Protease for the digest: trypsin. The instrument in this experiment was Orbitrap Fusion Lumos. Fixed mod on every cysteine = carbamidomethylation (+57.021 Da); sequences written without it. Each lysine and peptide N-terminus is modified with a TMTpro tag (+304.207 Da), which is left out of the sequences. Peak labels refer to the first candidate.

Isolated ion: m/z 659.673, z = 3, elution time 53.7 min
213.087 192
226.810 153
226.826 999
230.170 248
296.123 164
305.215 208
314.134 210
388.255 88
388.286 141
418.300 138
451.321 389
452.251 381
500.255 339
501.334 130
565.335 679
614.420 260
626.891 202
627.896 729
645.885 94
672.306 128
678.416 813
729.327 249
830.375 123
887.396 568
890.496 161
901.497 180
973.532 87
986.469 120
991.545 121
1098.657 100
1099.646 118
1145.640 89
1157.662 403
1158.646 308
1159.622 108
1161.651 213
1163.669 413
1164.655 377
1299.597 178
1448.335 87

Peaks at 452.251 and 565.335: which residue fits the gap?
The interval measures 113.084 and matches leucine or isoleucine (L/I), residue mass 113.084.

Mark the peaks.
500.255	y4
672.306	y6 +GD
729.327	y7 +G
830.375	y8 +T
887.396	y9 +G
986.469	y10 +V
1299.597	y13 +PDT
452.251	b1 +M[+15.9949]
565.335	b2 +L
678.416	b3 +L
890.496	b5 +PD
991.545	b6 +T
501.334	b2-CH4SO
614.420	b3-CH4SO
973.532	b6-H2O
296.123	int PDT-H2O
314.134	int PDT
305.215	cleaved tag

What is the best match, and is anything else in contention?
M[+15.9949]LLPDTVGTGGDSHTR (very strong, 99%)